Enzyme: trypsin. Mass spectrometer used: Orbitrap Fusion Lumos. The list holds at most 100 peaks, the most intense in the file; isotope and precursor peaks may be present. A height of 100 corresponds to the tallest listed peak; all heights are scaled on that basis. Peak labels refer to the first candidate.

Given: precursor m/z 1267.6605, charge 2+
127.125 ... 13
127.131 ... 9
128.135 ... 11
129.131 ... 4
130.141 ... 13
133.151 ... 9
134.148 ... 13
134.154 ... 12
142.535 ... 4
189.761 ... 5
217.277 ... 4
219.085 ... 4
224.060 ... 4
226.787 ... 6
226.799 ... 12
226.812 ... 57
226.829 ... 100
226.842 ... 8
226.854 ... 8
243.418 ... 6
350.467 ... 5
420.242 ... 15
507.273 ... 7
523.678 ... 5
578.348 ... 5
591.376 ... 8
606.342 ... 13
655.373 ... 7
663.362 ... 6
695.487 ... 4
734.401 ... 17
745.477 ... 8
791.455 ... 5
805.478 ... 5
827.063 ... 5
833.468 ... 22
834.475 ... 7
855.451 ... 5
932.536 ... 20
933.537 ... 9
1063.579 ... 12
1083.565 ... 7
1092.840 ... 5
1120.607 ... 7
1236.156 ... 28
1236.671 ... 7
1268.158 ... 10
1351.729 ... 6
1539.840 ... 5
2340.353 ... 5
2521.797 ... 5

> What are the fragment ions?
655.373: y3 +GM[Oxidation]K[TMTpro]
855.451: y5 +AE
1083.565: y7 +DL
420.242: b1 +[TMTpro]-D
507.273: b2 +S
606.342: b3 +V
663.362: b4 +G
734.401: b5 +A
833.468: b6 +V
932.536: b7 +V
1063.579: b8 +M
1120.607: b9 +G
591.376: y3-CH4SO
791.455: y5-CH4SO
578.348: a3
805.478: a6
127.125: tag reporter
127.131: tag reporter
128.135: tag reporter
129.131: tag reporter
130.141: tag reporter
133.151: tag reporter
134.148: tag reporter
134.154: tag reporter
834.475: b6+i
933.537: b7+i

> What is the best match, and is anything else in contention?
[TMTpro]-DSVGAVVMGPYADLAEGM[Oxidation]K[TMTpro] (confidence 0.99)